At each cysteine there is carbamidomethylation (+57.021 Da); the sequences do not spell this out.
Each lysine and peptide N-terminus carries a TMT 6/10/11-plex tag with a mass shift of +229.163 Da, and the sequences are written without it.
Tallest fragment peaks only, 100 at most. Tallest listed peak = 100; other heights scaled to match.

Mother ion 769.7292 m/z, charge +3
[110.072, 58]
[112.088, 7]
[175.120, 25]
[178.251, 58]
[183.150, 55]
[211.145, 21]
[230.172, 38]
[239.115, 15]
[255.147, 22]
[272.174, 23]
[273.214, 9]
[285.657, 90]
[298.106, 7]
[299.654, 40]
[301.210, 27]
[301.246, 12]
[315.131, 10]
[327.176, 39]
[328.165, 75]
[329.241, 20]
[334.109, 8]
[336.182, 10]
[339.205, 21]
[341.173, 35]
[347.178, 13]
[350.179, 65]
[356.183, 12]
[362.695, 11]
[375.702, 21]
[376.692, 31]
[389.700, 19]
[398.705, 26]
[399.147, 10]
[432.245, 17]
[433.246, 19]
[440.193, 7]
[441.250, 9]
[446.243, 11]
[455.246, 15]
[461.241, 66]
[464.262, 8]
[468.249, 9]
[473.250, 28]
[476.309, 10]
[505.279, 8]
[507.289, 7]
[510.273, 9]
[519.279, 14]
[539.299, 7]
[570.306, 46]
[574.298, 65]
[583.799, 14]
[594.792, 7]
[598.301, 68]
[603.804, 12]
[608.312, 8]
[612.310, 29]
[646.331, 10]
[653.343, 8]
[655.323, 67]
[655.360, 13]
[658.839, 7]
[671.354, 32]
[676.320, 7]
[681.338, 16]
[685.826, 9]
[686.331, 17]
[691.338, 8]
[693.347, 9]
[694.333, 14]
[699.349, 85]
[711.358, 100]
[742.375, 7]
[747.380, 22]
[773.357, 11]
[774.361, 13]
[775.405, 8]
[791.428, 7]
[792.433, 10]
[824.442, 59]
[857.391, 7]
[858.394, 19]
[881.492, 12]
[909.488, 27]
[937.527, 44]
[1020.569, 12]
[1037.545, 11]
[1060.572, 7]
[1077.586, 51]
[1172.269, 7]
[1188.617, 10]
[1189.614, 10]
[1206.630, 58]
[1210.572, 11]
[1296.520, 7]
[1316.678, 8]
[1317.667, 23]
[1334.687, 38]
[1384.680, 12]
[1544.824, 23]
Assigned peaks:
ion	m/z
y1	175.12
y2	272.17
y4	473.25
y5	574.30
y6	711.36
y6^2	356.18
y7	824.44
y8	937.53
b1	301.21
b2	461.24
b3	598.30
b3^2	299.65
b4	699.35
b4^2	350.18
b5^2	398.71
b6	909.49
b6^2	455.25
b7	1037.55
b7^2	519.28
b8^2	583.80
b9^2	612.31
b10^2	685.83
b11^2	742.38
y2-17	255.15
y6-18	693.35
y6-17	694.33
y6-18^2	347.18
y9-64	1020.57
y10-64	1077.59
y11-64	1206.63
y12-64	1334.69
y12-17^2	691.34
y13-18^2	747.38
y14-64	1544.82
b4-18	681.34
b4-18^2	341.17
b5-18^2	389.70
b6-18^2	446.24
b7-18^2	510.27
a1	273.21
a2	433.25
a3	570.31
a4	671.35
a6	881.49
int PI-28	183.15
int PI	211.15
int HT	239.12
int QEG	315.13
int EGM[Oxidation]	334.11
int PIQ	339.21
int CHT	399.15
int HTNS	440.19
int PIQE	468.25
Imm-H	110.07
Imm-R-17	112.09
tag ion	230.17
Proposed peptide: ACHTPIQEGM[Oxidation]IIHTNSPR
Conf.: 99%
Chemical formula: C94[13C]4H160N29[15N]O30S2
Mass error: +8.4 ppm
Share of listed intensity explained: 68%
Cleavages seen: 16 of 17
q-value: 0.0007
Protein: Hydrogenase, Fe-only (Dhaf_2037, B8FRF9)
Protein's organism: Desulfitobacterium hafniense

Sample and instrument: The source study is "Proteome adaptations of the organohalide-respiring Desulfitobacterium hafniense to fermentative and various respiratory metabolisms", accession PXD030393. Sample source (organism): Desulfitobacterium hafniense DCB-2. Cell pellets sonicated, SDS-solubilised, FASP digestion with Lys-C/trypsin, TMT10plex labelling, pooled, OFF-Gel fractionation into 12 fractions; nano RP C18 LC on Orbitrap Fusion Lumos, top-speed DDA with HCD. Experimental condition: strain: DCB-2; material: cells; extract: OFF-Gel peptide fraction; fraction: 10. The peptides result from digestion with trypsin. Spectra were acquired by HCD fragmentation; the instrument was Orbitrap Fusion Lumos.